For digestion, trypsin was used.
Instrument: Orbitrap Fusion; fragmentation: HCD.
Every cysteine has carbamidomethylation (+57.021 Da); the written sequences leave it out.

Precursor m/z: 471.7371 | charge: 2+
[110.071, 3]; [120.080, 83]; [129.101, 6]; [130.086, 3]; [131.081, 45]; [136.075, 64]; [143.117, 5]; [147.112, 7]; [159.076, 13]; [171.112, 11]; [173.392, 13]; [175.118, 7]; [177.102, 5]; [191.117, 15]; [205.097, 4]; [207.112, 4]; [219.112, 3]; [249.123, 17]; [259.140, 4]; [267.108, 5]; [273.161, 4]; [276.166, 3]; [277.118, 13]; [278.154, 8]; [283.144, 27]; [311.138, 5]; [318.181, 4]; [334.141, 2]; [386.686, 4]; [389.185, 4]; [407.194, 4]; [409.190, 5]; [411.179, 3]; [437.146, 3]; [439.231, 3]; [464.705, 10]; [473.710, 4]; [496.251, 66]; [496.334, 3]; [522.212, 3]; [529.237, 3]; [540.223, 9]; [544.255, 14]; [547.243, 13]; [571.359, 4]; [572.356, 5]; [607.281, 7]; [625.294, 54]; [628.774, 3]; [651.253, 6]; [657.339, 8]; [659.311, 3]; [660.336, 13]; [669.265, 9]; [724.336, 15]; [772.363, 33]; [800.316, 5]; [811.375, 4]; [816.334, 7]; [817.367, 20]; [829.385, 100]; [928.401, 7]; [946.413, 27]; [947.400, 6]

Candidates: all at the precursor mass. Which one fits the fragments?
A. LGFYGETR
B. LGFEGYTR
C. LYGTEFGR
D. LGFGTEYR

Candidate B: LGFEGYTR. Per candidate, the matched b and y ions number 8 for A, 10 for B, 2 for C and 7 for D.

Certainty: 99%
Peak annotations:
829.385 → y7
120.080 → immonium F
496.251 → y4
136.075 → immonium Y
625.294 → y5
772.363 → y6
249.123 → internal FE-CO
277.118 → internal FE
171.112 → b2
607.281 → y5-H2O
175.118 → y1
143.117 → a2
177.102 → internal GF-CO
205.097 → internal GF
318.181 → b3
259.140 → y2-NH3
811.375 → y7-H2O
386.686 → y6²⁺
276.166 → y2
439.231 → y3
334.141 → internal GFE